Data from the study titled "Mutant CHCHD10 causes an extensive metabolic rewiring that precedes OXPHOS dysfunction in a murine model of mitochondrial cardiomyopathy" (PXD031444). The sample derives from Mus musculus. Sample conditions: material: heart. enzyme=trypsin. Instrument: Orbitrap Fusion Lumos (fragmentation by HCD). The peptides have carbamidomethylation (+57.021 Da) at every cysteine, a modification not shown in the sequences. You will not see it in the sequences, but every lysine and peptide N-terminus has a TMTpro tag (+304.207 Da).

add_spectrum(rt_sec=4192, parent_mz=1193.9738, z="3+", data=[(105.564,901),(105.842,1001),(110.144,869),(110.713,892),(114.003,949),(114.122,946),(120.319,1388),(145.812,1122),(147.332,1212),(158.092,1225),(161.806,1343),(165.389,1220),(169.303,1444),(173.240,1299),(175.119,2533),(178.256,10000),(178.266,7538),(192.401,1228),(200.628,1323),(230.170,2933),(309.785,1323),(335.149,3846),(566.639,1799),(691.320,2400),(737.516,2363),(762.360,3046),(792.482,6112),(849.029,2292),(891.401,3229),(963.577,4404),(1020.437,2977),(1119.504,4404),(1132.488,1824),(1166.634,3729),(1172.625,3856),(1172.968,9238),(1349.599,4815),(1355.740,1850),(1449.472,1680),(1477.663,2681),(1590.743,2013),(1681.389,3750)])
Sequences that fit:
1) KKM(ox)ESDLTQLQTEVEEAVQECR	high, 90%
Elemental formula: C132[13C]21H258N34[15N]6O52S2
Calculated mass: 3578.8742 Da
Precursor error: +7.1 ppm
Matched intensity: 42%
Protein match: Myosin-6 (Myh6, Q02566)
Position in protein: 1730-1751
Measured neutral mass: 3578.900 Da
Order not fixed by the main ion series: K2-Q9, T12-E13, V18-E20
Peaks accounted for:
m/z 158.092: y1-NH3+
m/z 175.119: y1+
m/z 335.149: y2+
m/z 691.320: y5+
m/z 737.516: b1+
m/z 762.360: y6+
m/z 891.401: y7+
m/z 1020.437: y8+
m/z 1119.504: y9+
m/z 1172.625: precursor-CH4SO+++
m/z 1172.968: precursor-CH4SO+++ isotope
m/z 1349.599: y11+
m/z 1477.663: y12+
m/z 1590.743: y13+